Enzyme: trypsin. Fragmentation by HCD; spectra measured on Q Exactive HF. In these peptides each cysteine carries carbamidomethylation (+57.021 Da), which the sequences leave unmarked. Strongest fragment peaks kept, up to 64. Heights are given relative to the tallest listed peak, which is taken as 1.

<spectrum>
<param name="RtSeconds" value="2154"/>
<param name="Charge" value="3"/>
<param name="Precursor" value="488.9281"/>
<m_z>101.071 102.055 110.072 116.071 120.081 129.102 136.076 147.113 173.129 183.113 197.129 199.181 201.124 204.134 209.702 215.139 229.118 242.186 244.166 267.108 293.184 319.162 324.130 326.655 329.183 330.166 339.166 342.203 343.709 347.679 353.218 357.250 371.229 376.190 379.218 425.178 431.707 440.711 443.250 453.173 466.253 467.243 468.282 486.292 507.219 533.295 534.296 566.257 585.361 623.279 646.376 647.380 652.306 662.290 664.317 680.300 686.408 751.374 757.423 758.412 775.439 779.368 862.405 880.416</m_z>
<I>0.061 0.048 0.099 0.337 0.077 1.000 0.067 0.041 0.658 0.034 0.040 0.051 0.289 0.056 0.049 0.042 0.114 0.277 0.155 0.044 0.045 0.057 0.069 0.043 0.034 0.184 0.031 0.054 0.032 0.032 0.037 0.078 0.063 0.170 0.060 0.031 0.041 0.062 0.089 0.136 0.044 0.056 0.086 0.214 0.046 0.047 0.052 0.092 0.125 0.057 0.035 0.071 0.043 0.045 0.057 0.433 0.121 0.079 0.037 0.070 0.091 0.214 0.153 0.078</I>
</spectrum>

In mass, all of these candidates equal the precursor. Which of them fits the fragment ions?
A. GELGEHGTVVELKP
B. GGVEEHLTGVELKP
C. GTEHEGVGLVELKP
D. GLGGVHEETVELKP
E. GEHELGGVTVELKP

E (GEHELGGVTVELKP).

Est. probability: 0.99
Fragment matches:
y1	116.071
y2	244.166
y3	357.250
y4	486.292
y5	585.361
y5++	293.184
y6	686.408
y6++	343.709
b3	324.130
b4	453.173
b5	566.257
b6	623.279
b7	680.300
b8	779.368
b9	880.416
b9++	440.711
y4-H2O	468.282
b7-H2O	662.290
b9-H2O	862.405
b9-H2O++	431.707
a4	425.178
a7	652.306
a8	751.374
int TVE	330.166
int VEL	342.203
int ELK-H2O	353.218
int ELK	371.229
int TVEL	443.250
E immonium	102.055
H immonium	110.072
Another precursor seems to contribute: SIQITIDGK [z=2] - y1 147.113, b2 201.124, y2 204.134, y3 319.162, b3 329.183, y5 533.295, y6 646.376